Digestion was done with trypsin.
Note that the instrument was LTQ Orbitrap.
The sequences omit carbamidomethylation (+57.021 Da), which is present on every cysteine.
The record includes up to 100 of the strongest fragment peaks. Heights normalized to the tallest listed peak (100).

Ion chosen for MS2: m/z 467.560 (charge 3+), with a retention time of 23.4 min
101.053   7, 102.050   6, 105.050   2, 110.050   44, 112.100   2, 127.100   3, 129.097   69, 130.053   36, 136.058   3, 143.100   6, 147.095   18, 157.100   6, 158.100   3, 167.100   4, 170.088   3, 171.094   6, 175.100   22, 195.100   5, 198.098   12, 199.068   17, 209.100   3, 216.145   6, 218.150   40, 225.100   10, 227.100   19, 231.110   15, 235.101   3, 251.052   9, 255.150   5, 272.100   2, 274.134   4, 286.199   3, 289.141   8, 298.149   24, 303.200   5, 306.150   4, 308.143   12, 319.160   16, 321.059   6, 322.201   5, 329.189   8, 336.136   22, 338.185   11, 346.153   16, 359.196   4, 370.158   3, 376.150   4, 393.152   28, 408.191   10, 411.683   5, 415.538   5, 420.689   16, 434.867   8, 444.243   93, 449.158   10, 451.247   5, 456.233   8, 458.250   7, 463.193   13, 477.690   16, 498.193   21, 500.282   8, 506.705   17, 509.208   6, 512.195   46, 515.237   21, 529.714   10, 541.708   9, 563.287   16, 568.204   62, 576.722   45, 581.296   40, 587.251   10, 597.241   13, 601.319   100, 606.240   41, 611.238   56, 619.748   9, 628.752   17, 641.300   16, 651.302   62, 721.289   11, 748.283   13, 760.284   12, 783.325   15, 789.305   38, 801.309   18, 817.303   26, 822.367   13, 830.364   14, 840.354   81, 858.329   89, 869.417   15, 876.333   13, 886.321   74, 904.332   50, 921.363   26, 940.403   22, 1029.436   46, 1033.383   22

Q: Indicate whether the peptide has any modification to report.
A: Nope.

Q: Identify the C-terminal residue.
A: K = lysine.

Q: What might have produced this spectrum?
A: VGSKCCKHPEAK
Posterior probability: 0.99
Next best: -

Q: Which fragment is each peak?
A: 218.150 [y2], 444.243 [y4], 581.296 [y5], 869.417 [y7], 515.237 [y8++], 651.302 [y11++], 157.100 [b2], 563.287 [y5-H2O], 940.403 [b8-NH3]

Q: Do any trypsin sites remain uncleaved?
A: missed=2; after K4 and K7.

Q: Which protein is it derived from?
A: Albumin (ALB, P02768), residues 457 to 468.

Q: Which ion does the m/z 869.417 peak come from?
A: Assignment for m/z 869.417: y7, i.e. the last 7 residues (CKHPEAK), charge 1+.

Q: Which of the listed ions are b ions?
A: b2.